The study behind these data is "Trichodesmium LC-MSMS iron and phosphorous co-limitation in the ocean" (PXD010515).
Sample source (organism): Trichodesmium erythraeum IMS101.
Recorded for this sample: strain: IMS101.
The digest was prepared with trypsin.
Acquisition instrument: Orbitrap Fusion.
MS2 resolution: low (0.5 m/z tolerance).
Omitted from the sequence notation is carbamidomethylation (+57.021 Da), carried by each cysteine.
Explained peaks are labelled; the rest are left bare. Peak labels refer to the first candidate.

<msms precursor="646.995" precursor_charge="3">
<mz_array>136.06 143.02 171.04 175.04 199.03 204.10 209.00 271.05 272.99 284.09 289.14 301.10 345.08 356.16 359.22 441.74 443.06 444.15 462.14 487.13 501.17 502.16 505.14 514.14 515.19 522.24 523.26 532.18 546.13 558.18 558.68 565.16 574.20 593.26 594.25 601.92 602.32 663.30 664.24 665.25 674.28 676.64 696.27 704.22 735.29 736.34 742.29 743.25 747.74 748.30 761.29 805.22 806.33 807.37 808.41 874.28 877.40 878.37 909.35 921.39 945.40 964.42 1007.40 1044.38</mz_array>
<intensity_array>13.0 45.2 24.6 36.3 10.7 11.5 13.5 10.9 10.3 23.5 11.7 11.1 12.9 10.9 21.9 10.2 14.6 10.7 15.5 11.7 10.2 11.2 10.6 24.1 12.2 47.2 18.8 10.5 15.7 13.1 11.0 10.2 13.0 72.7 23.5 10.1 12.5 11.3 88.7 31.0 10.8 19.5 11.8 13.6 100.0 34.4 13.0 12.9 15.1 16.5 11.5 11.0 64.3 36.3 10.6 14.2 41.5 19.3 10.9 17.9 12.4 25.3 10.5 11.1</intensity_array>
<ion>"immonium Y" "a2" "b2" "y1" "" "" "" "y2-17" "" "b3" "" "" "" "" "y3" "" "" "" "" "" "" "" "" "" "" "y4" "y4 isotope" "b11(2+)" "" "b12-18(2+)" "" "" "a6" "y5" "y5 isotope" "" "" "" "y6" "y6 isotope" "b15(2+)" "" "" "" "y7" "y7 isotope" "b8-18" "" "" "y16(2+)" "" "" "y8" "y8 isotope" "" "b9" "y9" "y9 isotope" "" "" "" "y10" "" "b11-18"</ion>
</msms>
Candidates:
- AVICASTGNTSAAAAAYALR 99%
Chemical formula: C81H135N25O28S
Intensity explained: 66%
Bonds covered: 13 of 19
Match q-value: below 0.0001
Neutral mass: 1937.963 Da